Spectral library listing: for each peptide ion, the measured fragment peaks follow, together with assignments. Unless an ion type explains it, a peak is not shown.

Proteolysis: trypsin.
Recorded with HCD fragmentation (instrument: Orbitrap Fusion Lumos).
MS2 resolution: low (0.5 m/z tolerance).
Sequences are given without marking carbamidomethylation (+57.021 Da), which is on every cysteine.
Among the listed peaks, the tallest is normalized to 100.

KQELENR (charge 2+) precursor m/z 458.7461
175.15;6 (y1),
239.21;8 (b2-H2O),
240.18;11 (b2-NH3),
257.17;5 (b2),
272.15;4 (y2-NH3),
289.25;22 (y2),
368.27;2 (b3-H2O),
369.23;3 (b3-NH3),
385.99;20 (y6-H2O^2),
401.29;2 (y3-NH3),
418.27;10 (y3),
419.25;2 (y3 13C),
482.30;2 (b4-NH3),
531.35;25 (y4),
532.33;7 (y4 13C),
628.42;3 (b5),
629.36;1 (b5 13C),
642.42;9 (y5-H2O),
660.41;84 (y5),
661.38;31 (y5 13C),
770.44;12 (y6-H2O),
771.40;30 (y6-NH3),
772.37;13 (y6-NH3 13C),
788.44;100 (y6),
789.46;48 (y6 13C)
Assignment confidence: very strong